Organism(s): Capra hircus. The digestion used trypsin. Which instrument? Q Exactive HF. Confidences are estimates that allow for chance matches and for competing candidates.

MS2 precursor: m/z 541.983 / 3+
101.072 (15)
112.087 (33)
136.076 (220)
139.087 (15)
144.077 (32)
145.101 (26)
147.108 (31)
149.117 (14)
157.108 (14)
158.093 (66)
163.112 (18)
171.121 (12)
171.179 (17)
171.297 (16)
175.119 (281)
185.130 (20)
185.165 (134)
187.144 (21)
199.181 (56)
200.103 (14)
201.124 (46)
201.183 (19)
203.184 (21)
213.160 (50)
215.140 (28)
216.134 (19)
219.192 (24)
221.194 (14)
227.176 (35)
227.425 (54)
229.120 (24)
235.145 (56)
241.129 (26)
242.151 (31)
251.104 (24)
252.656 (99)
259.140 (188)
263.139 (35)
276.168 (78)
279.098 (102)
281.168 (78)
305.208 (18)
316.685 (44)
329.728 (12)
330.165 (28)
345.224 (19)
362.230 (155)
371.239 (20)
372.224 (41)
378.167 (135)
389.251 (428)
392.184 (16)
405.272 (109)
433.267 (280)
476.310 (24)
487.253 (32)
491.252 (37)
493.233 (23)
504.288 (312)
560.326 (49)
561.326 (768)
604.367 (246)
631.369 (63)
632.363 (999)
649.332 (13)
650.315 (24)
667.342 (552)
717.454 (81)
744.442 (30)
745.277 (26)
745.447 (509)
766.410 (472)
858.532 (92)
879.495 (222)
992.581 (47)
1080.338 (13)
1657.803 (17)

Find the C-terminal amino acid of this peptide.
R = arginine.

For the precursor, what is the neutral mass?
1622.927 Da, which is the difference m/z − 1.00728 multiplied by 3.

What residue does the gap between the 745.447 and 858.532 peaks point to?
The residue mass of leucine or isoleucine (L/I) is 113.084, which matches the gap of 113.085.

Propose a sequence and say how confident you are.
#1 [iTRAQ8plex]-GAAGALLVYDITR - firm

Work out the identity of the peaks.
y1 175.12
y2 276.17
y3 389.25
y5 667.34
y6 766.41
y7 879.50
y8 992.58
b1 362.23
b2 433.27
b4 561.33
b5 632.36
b6 745.45
b7 858.53
y1-H2O 157.11
y1-NH3 158.09
y2-NH3 259.14
y3-H2O 371.24
y3-NH3 372.22
y4-NH3 487.25
y5-H2O 649.33
y5-NH3 650.32
a2 405.27
a3 476.31
a6 717.45
int. AL 185.13
int. LV-CO 185.17
int. IT-CO 187.14
int. LL-CO 199.18
int. AAG 200.10
int. DI-CO 201.12
int. LV 213.16
int. IT 215.14
int. LL 227.18
int. DI 229.12
int. VY-CO 235.15
int. GAL 242.15
int. YD-CO 251.10
int. VY 263.14
int. YD 279.10
int. DIT 330.17
int. VYD 378.17
int. YDI 392.18
int. LVYD 491.25
int. YDIT 493.23
imm(R-NH3) 112.09
imm(Y) 136.08